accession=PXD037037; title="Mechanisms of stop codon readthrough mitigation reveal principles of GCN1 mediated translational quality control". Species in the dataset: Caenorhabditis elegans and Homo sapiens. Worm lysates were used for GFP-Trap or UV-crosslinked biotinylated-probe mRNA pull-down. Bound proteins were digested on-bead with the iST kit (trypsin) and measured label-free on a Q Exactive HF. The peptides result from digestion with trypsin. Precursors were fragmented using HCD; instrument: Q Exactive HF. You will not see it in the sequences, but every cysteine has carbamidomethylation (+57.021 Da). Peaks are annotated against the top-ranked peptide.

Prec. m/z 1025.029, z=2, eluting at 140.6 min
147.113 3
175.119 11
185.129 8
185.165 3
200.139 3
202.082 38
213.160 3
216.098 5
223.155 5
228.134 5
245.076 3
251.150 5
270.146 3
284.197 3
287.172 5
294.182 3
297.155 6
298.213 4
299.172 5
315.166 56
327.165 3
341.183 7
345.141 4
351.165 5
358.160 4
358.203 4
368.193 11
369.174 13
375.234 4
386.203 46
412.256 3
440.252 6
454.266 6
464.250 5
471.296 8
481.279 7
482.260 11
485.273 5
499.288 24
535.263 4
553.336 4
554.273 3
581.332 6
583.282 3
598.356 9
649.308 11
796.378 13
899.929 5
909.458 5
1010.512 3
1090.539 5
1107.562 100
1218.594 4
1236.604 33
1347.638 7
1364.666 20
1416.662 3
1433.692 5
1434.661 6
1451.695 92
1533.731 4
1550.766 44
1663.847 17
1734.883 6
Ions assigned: 175.119 -> y_1, 185.129 -> int(LA), 185.165 -> int(LV-CO), 200.139 -> int(NL-CO), 202.082 -> b_2, 213.160 -> int(LV), 216.098 -> int(SQ), 228.134 -> int(NL), 284.197 -> int(ALV), 287.172 -> a_3, 297.155 -> b_3-H2O, 298.213 -> int(LAL), 299.172 -> int(NLA), 315.166 -> b_3, 345.141 -> int(SQE), 368.193 -> b_4-H2O, 369.174 -> b_4-NH3, 375.234 -> y_3, 386.203 -> b_4, 412.256 -> int(NLAL), 471.296 -> a_5, 481.279 -> b_5-H2O, 482.260 -> b_5-NH3, 499.288 -> b_5, 535.263 -> y_4, 581.332 -> b_6-NH3, 598.356 -> b_6, 649.308 -> y_5, 796.378 -> y_6, 909.458 -> y_7, 1010.512 -> y_8, 1090.539 -> y_9-NH3, 1107.562 -> y_9, 1218.594 -> y_10-H2O, 1236.604 -> y_10, 1347.638 -> y_11-NH3, 1364.666 -> y_11, 1433.692 -> y_12-H2O, 1434.661 -> y_12-NH3, 1451.695 -> y_12, 1533.731 -> y_13-NH3, 1550.766 -> y_13, 1663.847 -> y_14, 1734.883 -> y_15
Leading candidate: SNLALVSQEPTLFNCSIR
Estimated confidence: near certain
Alternatives: n/a
Theoretical neutral mass: 2048.0361 Da
Explained intensity: 89%
Measured neutral mass: 2048.043 Da
Order not fixed by the main ion series: S1-N2, S16-I17